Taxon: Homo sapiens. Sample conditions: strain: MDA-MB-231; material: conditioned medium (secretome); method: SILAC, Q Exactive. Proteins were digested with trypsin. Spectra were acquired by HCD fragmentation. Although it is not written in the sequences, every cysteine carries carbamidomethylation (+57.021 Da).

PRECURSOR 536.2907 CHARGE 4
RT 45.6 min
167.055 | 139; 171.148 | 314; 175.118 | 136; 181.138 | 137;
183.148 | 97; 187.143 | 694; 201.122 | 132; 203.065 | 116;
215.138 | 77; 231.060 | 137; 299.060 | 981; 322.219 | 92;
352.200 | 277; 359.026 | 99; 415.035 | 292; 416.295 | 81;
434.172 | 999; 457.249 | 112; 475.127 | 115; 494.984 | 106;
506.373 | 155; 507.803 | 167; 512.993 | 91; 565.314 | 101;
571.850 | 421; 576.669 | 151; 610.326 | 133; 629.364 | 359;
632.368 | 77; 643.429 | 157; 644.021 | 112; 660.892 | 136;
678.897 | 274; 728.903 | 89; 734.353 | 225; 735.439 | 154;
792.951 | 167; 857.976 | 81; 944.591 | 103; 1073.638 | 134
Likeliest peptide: VVDDEDLVDQRLISELRK (strong)
Modifications: none
Calculated mass: 2141.1328 Da
Error: +0.4 ppm
Cleavages seen: 8 of 17
Protein match: Coiled-coil domain-containing protein 80 (CCDC80, Q76M96)
Location: 686-703
Species: Homo sapiens
Measured neutral mass: 2141.134 Da
Labelled peaks:
171.148,a2
416.295,y3
475.127,int DDED
571.850,y9²⁺
610.326,y15³⁺
629.364,y10²⁺
632.368,y5
678.897,y11²⁺
735.439,y12²⁺
792.951,y13²⁺